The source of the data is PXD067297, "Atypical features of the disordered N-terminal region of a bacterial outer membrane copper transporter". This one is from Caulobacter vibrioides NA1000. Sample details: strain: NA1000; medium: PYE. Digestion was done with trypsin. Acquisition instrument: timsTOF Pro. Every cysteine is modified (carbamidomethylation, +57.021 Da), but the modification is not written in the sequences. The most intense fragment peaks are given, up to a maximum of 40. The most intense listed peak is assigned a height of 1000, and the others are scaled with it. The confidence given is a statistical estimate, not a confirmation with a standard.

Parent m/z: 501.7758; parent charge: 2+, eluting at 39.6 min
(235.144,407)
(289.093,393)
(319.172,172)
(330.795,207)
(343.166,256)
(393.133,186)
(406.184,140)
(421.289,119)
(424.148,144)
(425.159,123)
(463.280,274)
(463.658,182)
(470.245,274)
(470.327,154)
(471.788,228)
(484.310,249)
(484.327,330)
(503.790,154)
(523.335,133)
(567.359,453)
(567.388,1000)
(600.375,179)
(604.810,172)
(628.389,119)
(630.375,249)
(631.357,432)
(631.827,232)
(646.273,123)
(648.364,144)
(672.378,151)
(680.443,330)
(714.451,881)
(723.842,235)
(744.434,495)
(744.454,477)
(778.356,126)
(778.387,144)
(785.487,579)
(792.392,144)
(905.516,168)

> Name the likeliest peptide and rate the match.
GCAFPPLLK
Confidence in the match: 99%

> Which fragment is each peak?
567.388 -> y5; 714.451 -> y6; 785.487 -> y7; 289.093 -> b3; 470.327 -> y4

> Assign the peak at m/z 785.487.
Peak at m/z 785.487, assigned y7: the last 7 residues (AFPPLLK), charge 1+.

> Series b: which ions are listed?
b3.

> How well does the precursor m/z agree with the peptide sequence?
With a calculated m/z of 501.7757, the error comes to +0.2 ppm.